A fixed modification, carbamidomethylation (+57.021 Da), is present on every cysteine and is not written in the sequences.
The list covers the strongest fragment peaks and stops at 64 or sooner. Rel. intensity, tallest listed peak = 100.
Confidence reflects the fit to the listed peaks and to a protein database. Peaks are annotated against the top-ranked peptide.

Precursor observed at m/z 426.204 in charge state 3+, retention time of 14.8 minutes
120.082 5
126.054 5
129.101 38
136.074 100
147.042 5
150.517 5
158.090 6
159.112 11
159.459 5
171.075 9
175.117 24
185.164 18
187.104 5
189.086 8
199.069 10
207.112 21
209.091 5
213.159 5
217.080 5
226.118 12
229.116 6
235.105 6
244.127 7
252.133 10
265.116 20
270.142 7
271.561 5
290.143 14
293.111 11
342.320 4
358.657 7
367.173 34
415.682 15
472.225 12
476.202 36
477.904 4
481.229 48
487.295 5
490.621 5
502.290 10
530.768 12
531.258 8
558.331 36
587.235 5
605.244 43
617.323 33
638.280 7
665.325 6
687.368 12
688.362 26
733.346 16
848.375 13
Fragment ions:
m/z 175.117: y1+ +R
m/z 290.143: y2+ +D
m/z 476.202: y4+ +GE
m/z 605.244: y5+ +E
m/z 733.346: y6+ +K
m/z 367.173: y6++
m/z 848.375: y7+ +D
m/z 481.229: y8++ +L
m/z 530.768: y9++ +V
m/z 217.080: b2+ +ES
m/z 158.090: y1-NH3+
m/z 587.235: y5-H2O+
m/z 358.657: y6-NH3++
m/z 415.682: y7-H2O++
m/z 472.225: y8-H2O++
m/z 199.069: b2-H2O+
m/z 189.086: a2+
Matches:
  ESVLDKEGEDR, secure, 99%
Chemical formula: C51H85N15O23
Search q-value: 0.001
Neutral mass: 1275.590 Da
Specificity: one end was not made by the enzyme
Residues the ladder does not order: E1-S2, G8-E9

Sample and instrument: Protein cleavage by trypsin. Instrument: Orbitrap Exploris 480; fragmentation: HCD.